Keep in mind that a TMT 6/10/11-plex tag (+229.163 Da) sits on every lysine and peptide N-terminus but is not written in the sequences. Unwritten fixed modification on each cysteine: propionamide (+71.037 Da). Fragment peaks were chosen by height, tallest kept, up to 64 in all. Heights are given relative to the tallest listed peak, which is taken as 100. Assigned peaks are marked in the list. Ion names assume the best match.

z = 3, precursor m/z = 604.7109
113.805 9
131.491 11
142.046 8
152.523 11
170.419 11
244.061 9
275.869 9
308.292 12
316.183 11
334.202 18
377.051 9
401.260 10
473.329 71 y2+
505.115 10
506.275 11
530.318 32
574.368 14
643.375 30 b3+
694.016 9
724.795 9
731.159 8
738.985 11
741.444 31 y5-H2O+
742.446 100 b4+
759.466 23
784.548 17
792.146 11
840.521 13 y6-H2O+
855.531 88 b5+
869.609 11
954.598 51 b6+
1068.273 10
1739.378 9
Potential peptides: {"NLWVLVVGQTPK": 0.99}
Modifications: only the fixed ones
Chemical formula: C80[13C]8H144N18[15N]2O20
Precursor error: +1.9 ppm
Cleavages seen: 5 of 11
Protein match: Carboxypeptidase M (Cpm, Q80V42)
Protein's organism: Mus musculus
Observed mass: 1811.111 Da
Stretches of unproven order: N1-W3, V7-T10, P11-K12

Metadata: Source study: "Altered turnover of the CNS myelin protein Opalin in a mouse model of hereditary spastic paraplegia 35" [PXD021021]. The sample was sourced from Mus musculus. The study asks how loss of fatty acid 2-hydroxylase (FA2H), the cause of spastic paraplegia 35, changes the protein make-up of central nervous system myelin. Brain myelin from wild-type and FA2H knockout mice aged 6, 13 and 17 months was compared by TMT-labelled quantitative proteomics. Conditions of this sample: material: brain myelin; mixed conditions: wild type and FA2H knockout at 6, 13 and 17 months. Digestion: trypsin. MS/MS acquired on LTQ Orbitrap Velos. Multiply charged fragments may be listed at their singly charged m/z, since the data were charge-deconvoluted.